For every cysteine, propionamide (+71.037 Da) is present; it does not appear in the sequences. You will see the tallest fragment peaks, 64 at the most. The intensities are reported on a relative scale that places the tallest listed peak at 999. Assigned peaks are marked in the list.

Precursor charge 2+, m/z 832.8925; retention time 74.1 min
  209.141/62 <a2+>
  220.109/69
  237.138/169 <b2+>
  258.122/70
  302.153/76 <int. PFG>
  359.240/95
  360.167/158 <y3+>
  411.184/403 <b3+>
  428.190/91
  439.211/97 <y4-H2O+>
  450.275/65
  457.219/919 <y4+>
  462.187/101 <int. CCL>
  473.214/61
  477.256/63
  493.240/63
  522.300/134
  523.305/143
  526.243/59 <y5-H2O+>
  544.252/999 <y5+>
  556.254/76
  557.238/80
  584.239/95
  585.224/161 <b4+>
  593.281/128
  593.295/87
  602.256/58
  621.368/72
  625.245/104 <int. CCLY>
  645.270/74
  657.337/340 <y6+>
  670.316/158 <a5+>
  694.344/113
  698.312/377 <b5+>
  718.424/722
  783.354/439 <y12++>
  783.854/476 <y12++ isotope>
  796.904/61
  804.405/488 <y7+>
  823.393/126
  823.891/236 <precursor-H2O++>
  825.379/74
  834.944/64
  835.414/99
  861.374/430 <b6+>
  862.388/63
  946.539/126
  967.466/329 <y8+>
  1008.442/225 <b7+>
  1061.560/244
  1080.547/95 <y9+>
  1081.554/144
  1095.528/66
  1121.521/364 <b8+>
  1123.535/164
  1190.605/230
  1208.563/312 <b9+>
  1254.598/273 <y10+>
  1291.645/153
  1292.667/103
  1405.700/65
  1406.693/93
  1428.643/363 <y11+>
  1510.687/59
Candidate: VHCCLYFISPFGH (0.99)
Calculated mass: 1663.7639 Da
Matched intensity: 66%
Cleavages seen: 10 of 12
Specificity: one end was not made by the enzyme
Order not fixed by the main ion series: F11-H13

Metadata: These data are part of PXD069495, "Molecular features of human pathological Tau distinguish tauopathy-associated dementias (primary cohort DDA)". Species: Homo sapiens. The sample: material: cerebral cortex; clinical group: chronic traumatic encephalopathy; extract: sarkosyl-insoluble fraction. The protein sample was treated with trypsin for digestion. MS used: timsTOF Pro.